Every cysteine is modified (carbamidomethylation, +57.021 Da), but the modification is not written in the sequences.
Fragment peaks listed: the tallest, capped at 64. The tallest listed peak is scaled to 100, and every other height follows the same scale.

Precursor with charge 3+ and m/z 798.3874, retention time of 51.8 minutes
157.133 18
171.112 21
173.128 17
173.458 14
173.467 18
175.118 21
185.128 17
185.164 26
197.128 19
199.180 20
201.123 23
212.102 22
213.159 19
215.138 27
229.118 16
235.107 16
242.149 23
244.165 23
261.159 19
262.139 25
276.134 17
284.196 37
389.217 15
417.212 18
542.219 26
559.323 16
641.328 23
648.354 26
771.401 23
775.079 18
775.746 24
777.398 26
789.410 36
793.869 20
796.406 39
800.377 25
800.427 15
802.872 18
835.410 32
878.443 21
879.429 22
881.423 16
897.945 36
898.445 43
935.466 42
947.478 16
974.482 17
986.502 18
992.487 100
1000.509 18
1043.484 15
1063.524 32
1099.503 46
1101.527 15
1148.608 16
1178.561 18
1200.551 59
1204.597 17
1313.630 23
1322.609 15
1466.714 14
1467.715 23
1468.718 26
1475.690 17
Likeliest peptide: IGAFGLTEPNAGSDAGGTETTALDK
Estimated probability: 0.99
Residues the ladder does not order: I1-G2, G5-L6, T7-E8, P9-N10, G12-S13, T20-L23, D24-K25
Annotation:
ion	m/z
y10	992.487
y9	935.466
b8	789.410
y11	1063.524
y6	648.354
y7	777.398
internal PNAGSD	542.219
y2	262.139
b8-H2O	771.401
b3	242.149
b2	171.112
y8	878.443
y17-H2O++	793.869
b10	1000.509
y17++	802.872
y12	1178.561
internal GAF	276.134
y10-H2O	974.482
b6	559.323
b4	389.217
y14	1322.609

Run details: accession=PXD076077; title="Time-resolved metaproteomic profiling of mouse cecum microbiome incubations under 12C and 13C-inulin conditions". The protein sample was treated with trypsin for digestion. The peptide ions were fragmented by HCD; the mass spectrometer was Orbitrap Fusion.